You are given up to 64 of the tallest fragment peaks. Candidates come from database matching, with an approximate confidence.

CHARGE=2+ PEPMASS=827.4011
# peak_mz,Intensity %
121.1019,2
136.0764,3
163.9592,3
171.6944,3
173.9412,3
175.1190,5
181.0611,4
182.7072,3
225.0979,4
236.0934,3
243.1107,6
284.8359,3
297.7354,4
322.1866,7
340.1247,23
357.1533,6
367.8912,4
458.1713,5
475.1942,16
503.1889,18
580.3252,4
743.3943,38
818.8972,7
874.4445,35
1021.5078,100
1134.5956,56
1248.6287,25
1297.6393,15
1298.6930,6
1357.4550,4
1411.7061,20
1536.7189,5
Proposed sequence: QNNYLFMGNHIFR, probability 99%
PTMs: none
Elemental formula: C75H108N22O19S
Error: -0.3 ppm
Bonds covered: 8 of 12
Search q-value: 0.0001
Species: Trichoplusia ni
Observed mass: 1652.788 Da
What each peak is: y1 +R (175.12) | y2 +F (322.19) | y6 (743.39) | y7 +M (874.44) | y8 +F (1021.51) | y9 +L (1134.60) | y10 +Y (1297.64) | y11 +N (1411.71) | b2 +QN (243.11) | b3 +N (357.15) | b2-H2O (225.10) | b3-NH3 (340.12) | b4-NH3 (503.19) | prec-NH3^2 (818.90) | Y immonium (136.08)

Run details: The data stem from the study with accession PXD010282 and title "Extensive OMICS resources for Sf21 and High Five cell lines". Species listed for the study: Spodoptera frugiperda and Trichoplusia ni. Protein cleavage by trypsin. The software merged each recognised isotope cluster into one peak at charge 1.